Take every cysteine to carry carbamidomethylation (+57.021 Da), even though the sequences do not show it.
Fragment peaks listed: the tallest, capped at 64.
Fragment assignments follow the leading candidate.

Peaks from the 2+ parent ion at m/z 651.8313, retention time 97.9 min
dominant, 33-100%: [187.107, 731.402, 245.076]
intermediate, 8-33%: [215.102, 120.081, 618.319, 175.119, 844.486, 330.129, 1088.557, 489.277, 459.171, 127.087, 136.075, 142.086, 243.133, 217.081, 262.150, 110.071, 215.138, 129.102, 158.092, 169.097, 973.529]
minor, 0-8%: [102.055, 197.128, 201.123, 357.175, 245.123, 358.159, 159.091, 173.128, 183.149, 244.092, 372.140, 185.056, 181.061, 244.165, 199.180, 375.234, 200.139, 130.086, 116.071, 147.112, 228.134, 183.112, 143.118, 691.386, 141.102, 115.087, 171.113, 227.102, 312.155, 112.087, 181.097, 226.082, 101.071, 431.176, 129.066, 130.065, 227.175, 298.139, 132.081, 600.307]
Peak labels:
- y1 +R, 175.119
- y2 +S, 262.150
- y3 +L, 375.234
- y4 +N, 489.277
- y5 +E, 618.319
- y6 +L, 731.402
- y7 +I, 844.486
- y8 +E, 973.529
- y9 +D, 1088.557
- b2 +DV, 215.102
- b3 +D, 330.129
- b4 +E, 459.171
- y1-NH3, 158.092
- y2-NH3, 245.123
- y5-H2O, 600.307
- a2, 187.107
- a4, 431.176
- int(LS-CO), 173.128
- int(LS-H2O), 183.112
- int(IL-CO), 199.180
- int(NL-CO), 200.139
- int(LS), 201.123
- int(EI-CO), 215.138
- int(DE-CO), 217.081
- int(EN-H2O), 226.082
- int(IL), 227.175
- int(NL), 228.134
- int(EI), 243.133
- int(EN), 244.092
- int(DE), 245.076
- int(LEN), 357.175
- int(DEI), 358.159
- E immonium, 102.055
- R-NH3 immonium, 112.087
ID: DVDEILENLSR 99%
Modified residues: none
Theoretical neutral mass: 1301.6463 Da
Share of listed intensity explained: 72%
Backbone bonds with an ion: 9 of 10
From protein: Bm3805 (bma-wbp-11, A0A0K0JBW7)
Position in protein: 49-59
Neutral mass: 1301.648 Da
Stretches of unproven order: D1-V2

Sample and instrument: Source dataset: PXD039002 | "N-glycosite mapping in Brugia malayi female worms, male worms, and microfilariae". Taxon: Brugia malayi. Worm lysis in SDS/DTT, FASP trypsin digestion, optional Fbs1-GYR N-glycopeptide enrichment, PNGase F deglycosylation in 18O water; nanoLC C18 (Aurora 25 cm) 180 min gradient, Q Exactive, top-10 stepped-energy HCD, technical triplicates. Cleavage enzyme: trypsin. These are HCD spectra acquired on Q Exactive.